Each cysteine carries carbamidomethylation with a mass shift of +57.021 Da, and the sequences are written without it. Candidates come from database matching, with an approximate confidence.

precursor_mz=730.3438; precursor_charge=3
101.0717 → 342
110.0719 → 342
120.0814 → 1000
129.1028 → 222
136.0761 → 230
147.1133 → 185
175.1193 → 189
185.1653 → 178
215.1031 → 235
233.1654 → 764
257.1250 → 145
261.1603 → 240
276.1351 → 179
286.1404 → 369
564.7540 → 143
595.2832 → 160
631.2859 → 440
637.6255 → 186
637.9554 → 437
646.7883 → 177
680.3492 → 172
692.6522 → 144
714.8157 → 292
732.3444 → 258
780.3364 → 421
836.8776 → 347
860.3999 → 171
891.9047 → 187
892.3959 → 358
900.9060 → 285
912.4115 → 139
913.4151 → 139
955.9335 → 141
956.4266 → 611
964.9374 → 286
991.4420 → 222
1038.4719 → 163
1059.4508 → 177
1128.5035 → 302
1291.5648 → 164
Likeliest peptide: LFQQIMHYHMQHEQYR
Match probability: 99%
Modifications: none
Error: +0.0 ppm
Intensity explained: 73%
Protein: Vacuolar protein sorting-associated protein 11 homolog (VPS11, Q9H270)
Position in protein: 688-703
Neutral mass: 2188.010 Da
Residues the ladder does not order: E13-Y15
Interpreted peaks:
101.0717: imm Q
110.0719: imm H
120.0814: imm F
136.0761: imm Y
175.1193: y1
233.1654: a2
257.1250: internal QQ
261.1603: b2
276.1351: internal FQ
564.7540: y8²⁺
595.2832: y4
692.6522: y15³⁺
714.8157: y10²⁺
732.3444: y5
780.3364: y11²⁺
836.8776: y12²⁺
860.3999: y6
891.9047: y13-H2O²⁺
892.3959: y13-NH3²⁺
900.9060: y13²⁺
955.9335: y14-H2O²⁺
956.4266: y14-NH3²⁺
964.9374: y14²⁺
991.4420: y7
1038.4719: y15²⁺
1128.5035: y8
1291.5648: y9

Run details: The sample is from Homo sapiens. Digestion protease: trypsin. Acquired with HCD fragmentation.